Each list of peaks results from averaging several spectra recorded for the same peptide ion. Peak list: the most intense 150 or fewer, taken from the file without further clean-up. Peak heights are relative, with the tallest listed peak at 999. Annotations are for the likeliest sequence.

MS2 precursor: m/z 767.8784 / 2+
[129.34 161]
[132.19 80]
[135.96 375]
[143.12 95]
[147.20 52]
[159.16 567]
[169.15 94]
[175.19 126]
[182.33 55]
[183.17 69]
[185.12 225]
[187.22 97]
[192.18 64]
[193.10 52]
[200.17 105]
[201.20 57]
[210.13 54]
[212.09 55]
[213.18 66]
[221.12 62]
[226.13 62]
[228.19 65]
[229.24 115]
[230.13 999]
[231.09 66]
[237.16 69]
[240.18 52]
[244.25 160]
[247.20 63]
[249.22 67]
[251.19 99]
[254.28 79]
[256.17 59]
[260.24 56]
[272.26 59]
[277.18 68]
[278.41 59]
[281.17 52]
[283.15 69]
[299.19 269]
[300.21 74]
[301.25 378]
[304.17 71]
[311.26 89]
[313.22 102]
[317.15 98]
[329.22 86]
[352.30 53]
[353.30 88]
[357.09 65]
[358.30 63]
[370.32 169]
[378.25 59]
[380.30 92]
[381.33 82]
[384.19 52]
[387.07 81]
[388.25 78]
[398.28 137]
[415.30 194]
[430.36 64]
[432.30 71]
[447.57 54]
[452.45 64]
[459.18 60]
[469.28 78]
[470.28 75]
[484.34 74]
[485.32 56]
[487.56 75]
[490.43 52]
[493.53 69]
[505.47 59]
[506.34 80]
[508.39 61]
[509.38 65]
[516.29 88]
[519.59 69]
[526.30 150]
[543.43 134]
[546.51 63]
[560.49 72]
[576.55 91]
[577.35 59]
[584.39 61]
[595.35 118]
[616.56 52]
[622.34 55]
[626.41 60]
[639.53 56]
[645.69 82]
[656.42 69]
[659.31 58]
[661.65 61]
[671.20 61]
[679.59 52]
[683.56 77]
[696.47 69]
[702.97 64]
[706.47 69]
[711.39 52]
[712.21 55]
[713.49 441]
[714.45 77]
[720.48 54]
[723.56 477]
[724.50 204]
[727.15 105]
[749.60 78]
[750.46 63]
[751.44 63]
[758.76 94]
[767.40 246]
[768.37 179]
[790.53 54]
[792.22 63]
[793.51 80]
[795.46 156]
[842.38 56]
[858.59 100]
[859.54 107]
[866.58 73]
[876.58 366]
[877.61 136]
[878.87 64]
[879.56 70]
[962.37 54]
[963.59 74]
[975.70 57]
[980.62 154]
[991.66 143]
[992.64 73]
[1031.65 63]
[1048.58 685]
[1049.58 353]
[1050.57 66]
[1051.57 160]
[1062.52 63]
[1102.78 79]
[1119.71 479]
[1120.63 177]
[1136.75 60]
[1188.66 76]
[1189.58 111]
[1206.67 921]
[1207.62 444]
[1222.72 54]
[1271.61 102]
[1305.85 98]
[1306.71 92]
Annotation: 147.20 y1+ +K | 244.25 y2+ +P | 301.25 y3+ +G | 415.30 y4+ +N | 543.43 y5+ +Q | 656.42 y6+ +L | 713.49 y7+ +G | 876.58 y8+ +Y | 991.66 y9+ +D | 1048.58 y10+ +G | 1119.71 y11+ +A | 1206.67 y12+ +S | 1305.85 y13+ +V | 159.16 b2+ +TG | 230.13 b3+ +A | 329.22 b4+ +V | 659.31 b8+ | 879.56 b10+ +YG | 1120.63 b12+ +LQ | 696.47 y7-NH3+ | 859.54 y8-NH3+ | 1188.66 y12-H2O+ | 212.09 b3-H2O+ | 311.26 b4-H2O+ | 469.28 b6-H2O+ | 398.28 b5-H2O+ or y4-NH3+ | 526.30 b7-H2O+ or y5-NH3+ | 758.76 parent-H2O++ | 135.96 immonium Y | 714.45 y7+ 13C | 877.61 y8+ 13C | 1049.58 y10+ 13C | 1207.62 y12+ 13C | 1306.71 y13+ 13C
Top candidate: TGAVSAGDYGLQNGPK (0.99)
Modified residues: none
Molecular formula: C65H103N19O24
Intensity explained: 46%
Bond coverage: 14 of 15

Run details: This sample is of Zea mays origin. Fragment ions were generated by HCD. Low-resolution MS/MS; allow 0.5 m/z on fragment masses.